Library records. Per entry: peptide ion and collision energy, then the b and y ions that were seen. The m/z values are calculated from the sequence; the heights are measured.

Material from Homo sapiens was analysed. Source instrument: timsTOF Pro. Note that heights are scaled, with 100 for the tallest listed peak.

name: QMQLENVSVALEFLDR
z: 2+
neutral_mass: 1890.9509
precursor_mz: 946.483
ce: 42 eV
mzs: [260.106, 388.165, 550.298, 630.292, 792.425, 863.462, 1049.563, 1148.631, 1504.801]
intensities: [100, 54, 72, 78, 74, 57, 63, 59, 32]
label: ["b2", "b3", "y4", "b5", "y6", "y7", "y9", "y10", "y13"]

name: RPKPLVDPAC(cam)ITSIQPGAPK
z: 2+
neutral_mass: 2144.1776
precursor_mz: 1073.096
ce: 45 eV
mzs: [244.166, 372.224, 469.277, 691.461, 797.452, 806.488, 898.499, 1247.693, 1339.704, 1548.857]
intensities: [100, 17, 86, 63, 36, 35, 33, 75, 65, 68]
label: ["y2", "y4", "y5", "b6", "y8", "b7", "y9", "b11", "y13", "b14"]

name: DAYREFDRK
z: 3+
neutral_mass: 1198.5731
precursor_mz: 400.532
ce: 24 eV
mzs: [303.214, 418.241, 425.730, 449.190, 506.236, 507.262, 542.780, 565.309, 635.278, 694.352, 782.347, 897.374]
intensities: [22, 33, 63, 76, 36, 100, 98, 34, 67, 34, 19, 9]
label: ["y2", "y3", "y6 2+", "b7 2+", "b4", "y7 2+", "y8 2+", "y4", "b5", "y5", "b6", "b7"]

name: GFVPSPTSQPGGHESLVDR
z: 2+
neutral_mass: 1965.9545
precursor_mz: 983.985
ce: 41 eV
mzs: [205.097, 304.166, 389.214, 488.250, 502.298, 589.330, 686.351, 773.383, 901.441, 912.453, 969.475, 1066.528, 1479.719]
intensities: [84, 36, 44, 42, 84, 100, 55, 18, 47, 44, 58, 30, 53]
label: ["b2", "b3", "y3", "b5", "y4", "y5", "b7", "b8", "b9", "y8", "y9", "y10", "y14"]